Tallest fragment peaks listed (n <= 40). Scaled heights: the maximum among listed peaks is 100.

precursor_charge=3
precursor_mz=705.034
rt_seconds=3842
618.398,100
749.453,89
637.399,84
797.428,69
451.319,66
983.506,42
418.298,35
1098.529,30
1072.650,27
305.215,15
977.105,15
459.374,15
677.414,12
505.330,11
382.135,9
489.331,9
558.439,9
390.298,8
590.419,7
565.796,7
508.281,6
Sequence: [+304.2071]-ISIMHEDWC[+57.0215]WK[+304.2071] - 0.99
Mods: a TMTpro tag on the N-terminus, carbamidomethylation on C9 and a TMTpro tag on K11 | Elemental formula: C84[13C]14H147N19[15N]4O24S2 | Calculated monoisotopic mass: 2112.0782 Da | Precursor neutral mass: 2112.080 Da | Residues whose order the peaks leave open: I3-M4, H5-E6
Explained peaks:
305.215,intact tag
382.135,int. HED
418.298,b1
451.319,y1
505.330,b2
508.281,b6++
565.796,b7++
590.419,a3
637.399,y2
749.453,b4
797.428,y3
983.506,y4
1098.529,y5

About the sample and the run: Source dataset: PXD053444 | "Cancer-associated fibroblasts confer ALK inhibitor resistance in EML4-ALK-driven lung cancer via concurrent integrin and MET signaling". The sample was obtained from Homo sapiens. The study asks how cancer-associated fibroblasts make EML4-ALK-driven non-small cell lung cancer cells resistant to ALK kinase inhibitors. Cell-type-specific labelling with amino acid precursors (CTAP) was combined with TMTpro 16-plex expression proteomics to compare cancer cells in monoculture and in coculture with fibroblasts, treated with vehicle (DMSO) or an ALK inhibitor, with 4 replicates each. All runs here are high-pH fractions of one multiplexed pool. The sample: run type: fraction series; extract: whole proteome (no phospho-enrichment); tmt channels: vehicle (DMSO) or ALK inhibitor (AL1), monoculture or coculture with fibroblasts, 4 replicates each; fraction: 21. Peptides were generated by digestion with trypsin. The mass spectrometer used for acquisition was Q Exactive.